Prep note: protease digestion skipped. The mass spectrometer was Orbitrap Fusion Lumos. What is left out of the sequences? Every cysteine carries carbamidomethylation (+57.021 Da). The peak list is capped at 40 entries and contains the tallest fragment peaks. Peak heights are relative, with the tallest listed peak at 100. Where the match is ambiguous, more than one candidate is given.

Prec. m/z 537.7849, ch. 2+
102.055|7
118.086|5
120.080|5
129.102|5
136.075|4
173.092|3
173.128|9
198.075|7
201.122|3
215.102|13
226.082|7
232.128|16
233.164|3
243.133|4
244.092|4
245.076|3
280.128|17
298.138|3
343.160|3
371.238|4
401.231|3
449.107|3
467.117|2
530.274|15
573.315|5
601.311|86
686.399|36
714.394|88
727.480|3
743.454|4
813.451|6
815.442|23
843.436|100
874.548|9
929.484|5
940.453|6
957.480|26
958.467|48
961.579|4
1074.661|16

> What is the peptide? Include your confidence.
RIMEAIENV (confidence 99%)

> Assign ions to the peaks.
| m/z | ion |
|---|---|
| 102.055 | imm E |
| 118.086 | y1 |
| 215.102 | y2-NH3 |
| 226.082 | int(EN-H2O) |
| 232.128 | y2 |
| 243.133 | int(IE) |
| 244.092 | int(EN) |
| 343.160 | y3-H2O |
| 401.231 | b3 |
| 530.274 | b4 |
| 573.315 | a5 |
| 601.311 | b5 |
| 686.399 | a6 |
| 714.394 | b6 |
| 815.442 | a7 |
| 843.436 | b7 |
| 929.484 | a8 |
| 940.453 | b8-NH3 |
| 957.480 | b8 |

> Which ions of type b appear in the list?
b3, b4, b5, b6, b7 and b8.